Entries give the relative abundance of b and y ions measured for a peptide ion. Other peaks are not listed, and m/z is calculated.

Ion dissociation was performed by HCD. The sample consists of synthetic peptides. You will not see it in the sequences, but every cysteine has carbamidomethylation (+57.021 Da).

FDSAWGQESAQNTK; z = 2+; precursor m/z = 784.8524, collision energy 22
147.113 5.9 = y1
248.160 8.8 = y2
263.103 12.1 = b2
350.135 16.7 = b3
362.203 15.8 = y3
421.172 22.0 = b4
490.262 11.3 = y4
561.299 10.6 = y5
574.770 20.8 = y10^2
607.251 31.8 = b5
610.289 6.6 = y11^2
648.331 25.9 = y6
653.805 20.1 = y12^2
664.273 7.6 = b6
711.318 4.7 = y13^2
777.374 28.2 = y7
792.331 8.6 = b7
905.432 15.9 = y8
921.374 6.3 = b8
962.454 100.0 = y9
1008.406 3.6 = b9
1079.443 2.8 = b10
1148.533 46.1 = y10
1207.501 4.7 = b11
1219.570 5.6 = y11
1306.602 4.5 = y12
1321.544 2.3 = b12
1422.592 2.9 = b13

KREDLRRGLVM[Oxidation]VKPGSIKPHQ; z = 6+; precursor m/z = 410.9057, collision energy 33
147.076 51.6 = y1
191.098 2.6 = y3^2
284.135 27.5 = y2
285.203 4.3 = b2
288.496 4.3 = y8^3
355.203 4.6 = y6^2
364.217 1.6 = y10^3
381.188 43.9 = y3
383.714 5.4 = y7^2
408.583 8.3 = b10^3
413.229 2.0 = y11^3
414.246 6.0 = b3
432.240 23.8 = y8^2
457.594 20.4 = b11^3
477.783 7.0 = b7^2
490.617 3.4 = b12^3
496.288 7.2 = y9^2
506.294 2.8 = b8^2
509.283 6.8 = y4
529.273 100.0 = b4
533.315 5.0 = b13^3
612.370 3.2 = b10^2
613.684 3.4 = b16^3
685.888 4.3 = b11^2
766.421 5.4 = y7

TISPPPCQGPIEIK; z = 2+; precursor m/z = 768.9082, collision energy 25
147.113 1.1 = y1
215.139 4.3 = b2
260.197 2.3 = y2
302.171 4.0 = b3
389.239 0.7 = y3
399.224 0.9 = b4
496.277 0.4 = b5
521.273 1.9 = y9^2
569.800 14.1 = y10^2
599.376 0.3 = y5
618.326 100.0 = y11^2
656.398 1.2 = y6
661.842 37.7 = y12^2
753.360 0.1 = b7
784.456 0.1 = y7
881.419 0.3 = b8
938.440 0.1 = b9
944.487 0.2 = y8
1041.540 3.2 = y9
1138.593 8.0 = y10
1148.577 0.3 = b11
1235.645 5.7 = y11
1277.620 0.4 = b12
1322.677 3.9 = y12
1390.703 0.3 = b13

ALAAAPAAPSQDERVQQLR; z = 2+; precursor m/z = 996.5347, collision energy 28
175.119 36.3 = y1
256.166 24.6 = b3
288.203 10.3 = y2
327.203 31.2 = b4
398.240 36.5 = b5
495.293 10.6 = b6
544.320 8.8 = y4
566.330 17.8 = b7
637.367 28.4 = b8
678.355 30.6 = y11^2
713.873 14.1 = y12^2
797.918 75.2 = y14^2
799.490 24.9 = y6
833.437 21.8 = y15^2
868.956 18.6 = y16^2
928.532 100.0 = y7
1064.537 22.3 = b12
1355.703 16.3 = y11
1594.830 17.6 = y14
1817.950 16.0 = b18